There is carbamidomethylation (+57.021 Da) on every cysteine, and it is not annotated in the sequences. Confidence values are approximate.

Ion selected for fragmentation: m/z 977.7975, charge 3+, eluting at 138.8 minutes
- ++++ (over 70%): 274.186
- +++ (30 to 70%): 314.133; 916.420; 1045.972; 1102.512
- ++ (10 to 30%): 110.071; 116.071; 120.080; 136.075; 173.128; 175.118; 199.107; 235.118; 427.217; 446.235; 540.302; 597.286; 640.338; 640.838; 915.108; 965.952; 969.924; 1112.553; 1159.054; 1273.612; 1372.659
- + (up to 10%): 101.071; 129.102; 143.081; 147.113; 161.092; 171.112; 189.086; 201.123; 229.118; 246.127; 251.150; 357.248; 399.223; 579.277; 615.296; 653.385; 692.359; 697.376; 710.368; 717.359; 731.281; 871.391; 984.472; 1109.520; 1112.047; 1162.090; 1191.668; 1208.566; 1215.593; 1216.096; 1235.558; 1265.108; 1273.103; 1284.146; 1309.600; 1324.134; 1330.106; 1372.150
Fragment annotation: [(175.118, "y1 +R"), (274.186, "y2 +V"), (446.235, "y4 +GD"), (717.359, "y6 +RN[Deamidated]"), (916.420, "y15(2+)"), (965.952, "y16(2+) +V"), (1045.972, "y17(2+) +C"), (1102.512, "y18(2+) +L"), (1159.054, "y19(2+) +I"), (1215.593, "y20(2+) +L"), (1273.103, "y21(2+) +D"), (1372.150, "y23(2+) +PT"), (915.108, "y23(3+)"), (189.086, "b2 +ST"), (615.296, "b6"), (597.286, "b6-H2O"), (710.368, "b7-H2O"), (161.092, "a2"), (171.112, "int(TP-CO)"), (199.107, "int(TP)"), (201.123, "int(DL-CO)"), (229.118, "int(DL)"), (235.118, "int(PH)"), (251.150, "int(HL)"), (314.133, "int(PTD)"), (427.217, "int(PTDL)"), (540.302, "int(PTDLI)"), (653.385, "int(PTDLIL)"), (110.071, "H immonium"), (136.075, "Y immonium"), (1216.096, "y20(2+) isotope"), (1273.612, "y21(2+) isotope"), (1372.659, "y23(2+) isotope")]
Putative peptide: STPTDLILCVPHLYSCLEDRN[Deamidated]GDVR
Match probability: 90%
Alternatives: none
Molecular formula: C124H199N35O43S2 | Mass error: -6.7 ppm | Taxon: Homo sapiens | Order not shown by the fragments: S1-T2, P3-T4, P11-D19, R20-N21, G22-D23

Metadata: The origin of the sample is Homo sapiens. Recorded for this sample: method: strong cation exchange fractionation; extract: strong cation exchange peptide fraction; fraction: SCX fraction X. The protein sample was treated with trypsin for digestion. Fragment ions were generated by HCD.